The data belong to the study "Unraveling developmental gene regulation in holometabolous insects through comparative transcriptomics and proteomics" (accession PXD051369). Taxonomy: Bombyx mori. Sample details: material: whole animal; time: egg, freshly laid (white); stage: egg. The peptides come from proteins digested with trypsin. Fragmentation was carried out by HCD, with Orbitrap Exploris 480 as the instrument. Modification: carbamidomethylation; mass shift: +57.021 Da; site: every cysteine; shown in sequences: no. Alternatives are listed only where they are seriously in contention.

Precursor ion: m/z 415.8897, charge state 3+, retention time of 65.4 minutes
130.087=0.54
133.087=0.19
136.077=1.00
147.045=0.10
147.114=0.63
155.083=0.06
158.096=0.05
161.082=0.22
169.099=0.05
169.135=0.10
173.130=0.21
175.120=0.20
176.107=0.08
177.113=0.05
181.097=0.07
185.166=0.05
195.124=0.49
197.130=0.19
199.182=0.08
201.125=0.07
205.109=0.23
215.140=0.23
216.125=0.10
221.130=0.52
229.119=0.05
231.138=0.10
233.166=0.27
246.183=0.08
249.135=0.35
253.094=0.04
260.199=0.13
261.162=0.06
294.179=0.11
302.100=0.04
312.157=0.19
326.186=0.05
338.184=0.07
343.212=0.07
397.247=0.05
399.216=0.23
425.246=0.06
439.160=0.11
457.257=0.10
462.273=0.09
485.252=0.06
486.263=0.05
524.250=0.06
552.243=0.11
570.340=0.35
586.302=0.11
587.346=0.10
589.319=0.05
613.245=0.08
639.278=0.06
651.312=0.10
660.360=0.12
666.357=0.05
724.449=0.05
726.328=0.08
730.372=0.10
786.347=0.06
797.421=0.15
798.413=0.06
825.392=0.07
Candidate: TFTVHADDLVK (confidence 0.99)
Modifications: none | Formula: C56H88N14O18 | Calculated monoisotopic mass: 1244.6401 Da | Error: +5.7 ppm | Bonds covered: 5 of 10 | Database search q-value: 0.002 | Measured neutral mass: 1244.647 Da | Stretches of unproven order: T1-V4, D7-L9
Assigned peaks:
130.087=0.54 [y1-NH3]
133.087=0.19 [unassigned]
136.077=1.00 [unassigned]
147.045=0.10 [unassigned]
147.114=0.63 [y1]
155.083=0.06 [unassigned]
158.096=0.05 [unassigned]
161.082=0.22 [unassigned]
169.099=0.05 [unassigned]
169.135=0.10 [unassigned]
173.130=0.21 [unassigned]
175.120=0.20 [unassigned]
176.107=0.08 [unassigned]
177.113=0.05 [unassigned]
181.097=0.07 [unassigned]
185.166=0.05 [unassigned]
195.124=0.49 [unassigned]
197.130=0.19 [unassigned]
199.182=0.08 [unassigned]
201.125=0.07 [unassigned]
205.109=0.23 [unassigned]
215.140=0.23 [unassigned]
216.125=0.10 [unassigned]
221.130=0.52 [a2]
229.119=0.05 [unassigned]
231.138=0.10 [unassigned]
233.166=0.27 [unassigned]
246.183=0.08 [y2]
249.135=0.35 [unassigned]
253.094=0.04 [unassigned]
260.199=0.13 [unassigned]
261.162=0.06 [unassigned]
294.179=0.11 [unassigned]
302.100=0.04 [internal-ADD]
312.157=0.19 [unassigned]
326.186=0.05 [unassigned]
338.184=0.07 [internal-TVH]
343.212=0.07 [unassigned]
397.247=0.05 [unassigned]
399.216=0.23 [y7 2+]
425.246=0.06 [unassigned]
439.160=0.11 [internal-HADD]
457.257=0.10 [unassigned]
462.273=0.09 [unassigned]
485.252=0.06 [internal-FTVH]
486.263=0.05 [unassigned]
524.250=0.06 [unassigned]
552.243=0.11 [unassigned]
570.340=0.35 [unassigned]
586.302=0.11 [b5]
587.346=0.10 [unassigned]
589.319=0.05 [y5]
613.245=0.08 [unassigned]
639.278=0.06 [unassigned]
651.312=0.10 [unassigned]
660.360=0.12 [y6]
666.357=0.05 [unassigned]
724.449=0.05 [unassigned]
726.328=0.08 [unassigned]
730.372=0.10 [unassigned]
786.347=0.06 [unassigned]
797.421=0.15 [y7]
798.413=0.06 [unassigned]
825.392=0.07 [unassigned]